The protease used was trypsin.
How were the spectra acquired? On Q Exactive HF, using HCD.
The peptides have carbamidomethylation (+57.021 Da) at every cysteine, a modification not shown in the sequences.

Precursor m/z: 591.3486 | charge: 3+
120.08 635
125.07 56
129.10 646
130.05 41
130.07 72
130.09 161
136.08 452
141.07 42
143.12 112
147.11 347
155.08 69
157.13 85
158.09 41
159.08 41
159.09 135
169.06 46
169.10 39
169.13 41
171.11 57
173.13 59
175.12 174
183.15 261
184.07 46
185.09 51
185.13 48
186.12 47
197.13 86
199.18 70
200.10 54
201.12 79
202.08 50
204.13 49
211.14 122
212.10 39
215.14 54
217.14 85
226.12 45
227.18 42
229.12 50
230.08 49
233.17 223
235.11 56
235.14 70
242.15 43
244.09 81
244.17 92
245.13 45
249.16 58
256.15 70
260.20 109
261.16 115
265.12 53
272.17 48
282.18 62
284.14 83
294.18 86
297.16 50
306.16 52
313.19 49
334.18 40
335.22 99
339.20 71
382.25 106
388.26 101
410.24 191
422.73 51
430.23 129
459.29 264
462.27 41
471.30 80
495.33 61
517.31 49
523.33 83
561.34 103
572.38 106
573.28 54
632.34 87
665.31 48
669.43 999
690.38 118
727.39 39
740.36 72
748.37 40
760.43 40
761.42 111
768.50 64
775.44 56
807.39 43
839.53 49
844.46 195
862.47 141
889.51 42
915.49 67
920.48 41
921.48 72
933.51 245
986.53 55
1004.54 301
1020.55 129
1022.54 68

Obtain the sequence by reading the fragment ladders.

A precursor at m/z 591.3486 with charge 3+ means a neutral mass of 1771.024 Da.

y ladder, read from the C-terminal end, beginning with water plus a proton (19.018):
y1 147.11: +128.09 = K
y2 260.20: +113.09 = L/I
y ion 388.26: +128.06 = maybe Q, or A + G; order not shown
y ion 459.29: +71.03 = A
y ion 572.38: +113.09 = L/I
y ion 669.43: +97.05 = P
y ion 768.50: +99.07 = V
y ion 839.53: +71.03 = A
The gap from the last y ion to the whole peptide (MH+) is 932.50, which corresponds to a gap, left open

The b series is read from the N-terminus and starts from a proton (1.007):
b2 186.12: +185.11 = maybe G + K; order not shown
b4 462.27: +276.15 = maybe L/I + Y; order not shown
b5 561.34: +99.07 = V
b6 690.38: +129.04 = E
b7 761.42: +71.04 = A
b8 862.47: +101.05 = T
b9 933.51: +71.04 = A
b10 1004.54: +71.03 = A

So far the sequence reads [gap 185.11][gap 276.15]VEATAAVPLA[gap 128.06]LK, with masses in place of the unread parts. I and L are not distinguished.

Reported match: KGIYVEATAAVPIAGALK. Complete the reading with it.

185.11 = KG (calculated 185.116)
276.15 = IY (calculated 276.147)
128.06 = GA (calculated 128.059)
Calculated mass 1771.024 Da; observed 1771.024 Da.

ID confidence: almost certain
Interpreted peaks: {"y(1)-H2O": 129.10, "y(1)-NH3": 130.09, "imm Y": 136.08, "y(1)": 147.11, "b(2)-NH3": 169.10, "b(2)": 186.12, "internal AGA": 200.10, "internal AAV": 242.15, "y(2)": 260.20, "b(3)-NH3": 282.18, "internal IAGA": 313.19, "y(7)++": 335.22, "internal AAVP": 339.20, "y(4)": 388.26, "internal PIAGA": 410.24, "b(8)-H2O++": 422.73, "y(5)": 459.29, "b(4)": 462.27, "internal PIAGAL": 523.33, "b(5)": 561.34, "y(6)": 572.38, "y(7)": 669.43, "b(6)": 690.38, "b(7)": 761.42, "y(8)": 768.50, "y(9)": 839.53, "b(8)-H2O": 844.46, "b(8)": 862.47, "b(9)-H2O": 915.49, "b(9)": 933.51, "b(10)-H2O": 986.53, "b(10)": 1004.54}